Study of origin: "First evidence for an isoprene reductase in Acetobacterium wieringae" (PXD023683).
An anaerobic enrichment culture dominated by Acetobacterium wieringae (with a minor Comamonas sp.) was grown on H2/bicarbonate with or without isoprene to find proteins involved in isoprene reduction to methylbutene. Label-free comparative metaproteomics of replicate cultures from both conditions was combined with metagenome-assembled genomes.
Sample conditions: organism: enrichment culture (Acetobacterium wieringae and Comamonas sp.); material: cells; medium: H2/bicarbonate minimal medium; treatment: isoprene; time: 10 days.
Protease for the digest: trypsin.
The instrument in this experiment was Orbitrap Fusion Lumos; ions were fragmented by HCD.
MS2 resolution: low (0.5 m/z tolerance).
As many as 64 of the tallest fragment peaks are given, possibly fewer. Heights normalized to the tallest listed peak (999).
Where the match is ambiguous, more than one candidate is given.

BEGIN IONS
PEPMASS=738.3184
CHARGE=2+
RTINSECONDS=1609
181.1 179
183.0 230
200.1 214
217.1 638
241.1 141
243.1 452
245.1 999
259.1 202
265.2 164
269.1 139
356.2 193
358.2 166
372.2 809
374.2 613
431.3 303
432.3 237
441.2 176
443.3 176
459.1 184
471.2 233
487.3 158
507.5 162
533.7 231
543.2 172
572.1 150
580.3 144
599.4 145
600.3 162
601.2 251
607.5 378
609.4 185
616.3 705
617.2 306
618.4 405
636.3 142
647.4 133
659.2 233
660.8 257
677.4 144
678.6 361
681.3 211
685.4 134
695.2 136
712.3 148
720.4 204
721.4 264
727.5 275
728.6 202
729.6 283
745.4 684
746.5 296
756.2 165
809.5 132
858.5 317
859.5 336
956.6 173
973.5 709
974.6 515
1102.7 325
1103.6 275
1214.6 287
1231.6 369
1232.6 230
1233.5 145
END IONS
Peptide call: DEEEDIEGQHFK
Reliability: very high, 99%
Alternative assignments: n/a
Modified residues: none | Elemental formula: C62H90N16O26 | Calculated mass: 1474.6212 Da | Error: +0.7 ppm | Observed mass: 1474.622 Da
What each peak is: 431.3 [y(3)], 616.3 [y(5)], 745.4 [y(6)], 858.5 [y(7)], 973.5 [y(8)], 487.3 [y(8) 2+], 1102.7 [y(9)], 1231.6 [y(10)], 245.1 [b(2)], 374.2 [b(3)], 618.4 [b(5)], 599.4 [y(5)-NH3], 1214.6 [y(10)-NH3], 356.2 [b(3)-H2O], 600.3 [b(5)-H2O], 217.1 [a(2)], 729.6 [precursor-H2O 2+], 617.2 [y(5) isotope], 746.5 [y(6) isotope], 974.6 [y(8) isotope], 1103.6 [y(9) isotope], 1232.6 [y(10) isotope]